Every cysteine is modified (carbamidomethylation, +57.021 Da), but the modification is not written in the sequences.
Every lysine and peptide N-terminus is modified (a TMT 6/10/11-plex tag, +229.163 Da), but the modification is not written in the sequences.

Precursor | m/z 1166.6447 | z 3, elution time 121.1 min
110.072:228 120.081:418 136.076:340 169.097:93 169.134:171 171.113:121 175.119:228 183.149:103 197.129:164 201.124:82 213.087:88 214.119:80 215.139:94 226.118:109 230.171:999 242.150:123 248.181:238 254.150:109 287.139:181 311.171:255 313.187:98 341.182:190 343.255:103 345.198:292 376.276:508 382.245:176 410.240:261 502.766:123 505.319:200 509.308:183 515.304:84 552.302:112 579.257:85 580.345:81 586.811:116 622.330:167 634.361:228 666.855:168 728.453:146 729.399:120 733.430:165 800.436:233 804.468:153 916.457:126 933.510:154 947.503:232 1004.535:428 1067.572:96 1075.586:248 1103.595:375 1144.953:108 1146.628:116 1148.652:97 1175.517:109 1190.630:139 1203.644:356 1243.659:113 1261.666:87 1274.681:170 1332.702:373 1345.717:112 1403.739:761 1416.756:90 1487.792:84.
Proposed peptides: {"QIEEAFGVSAAAPVGGVVVAAAAGAAAEAVEEK": 0.85, "IQEEAFGVSAAAPVGGVVVAAAAGAAAEAVEEK": 0.05}
Modifications: only the fixed ones; Elemental formula: C149[13C]8H255N37[15N]2O50; Explained intensity: 68%; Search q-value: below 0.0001; Source protein: Large ribosomal subunit protein bL12 (rplL, Q31QK6); Precursor neutral mass: 3496.912 Da; Residues the ladder does not order: Q1-E4, P13-V19
Peaks accounted for (first sequence): 120.081 = Imm-F; 169.097 = internal-AP; 169.134 = internal-PV-CO; 171.113 = internal-VA; 197.129 = internal-PV; 214.119 = internal-AAA; 230.171 = tag ion; 242.150 = internal-VAA; 254.150 = internal-PVG; 311.171 = internal-AAAP; 313.187 = internal-VGGV; 376.276 = y1; 410.240 = internal-PVGGV; 505.319 = y2; 509.308 = internal-PVGGVV; 634.361 = y3; 729.399 = b4; 733.430 = y4; 800.436 = b5; 804.468 = y5; 933.510 = y6; 947.503 = b6; 1004.535 = b7; 1075.586 = y8; 1103.595 = b8; 1146.628 = y9; 1190.630 = b9; 1203.644 = y10; 1243.659 = b10-H2O; 1261.666 = b10; 1274.681 = y11; 1332.702 = b11; 1345.717 = y12; 1403.739 = b12; 1416.756 = y13; 1487.792 = y14

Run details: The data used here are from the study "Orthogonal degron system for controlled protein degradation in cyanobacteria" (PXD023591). Organism(s): Synechococcus elongatus PCC 7942 = FACHB-805. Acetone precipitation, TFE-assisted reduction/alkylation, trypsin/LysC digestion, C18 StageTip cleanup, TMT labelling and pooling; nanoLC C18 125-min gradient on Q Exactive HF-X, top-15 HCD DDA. The sample: strain: PCC 7942; method: TMT labelling, nanoLC-MS/MS Q Exactive HF-X, HCD DDA; mixed conditions: uninduced, 2 h induced, 4 h induced degron system (3 replicates each). The protease used was trypsin.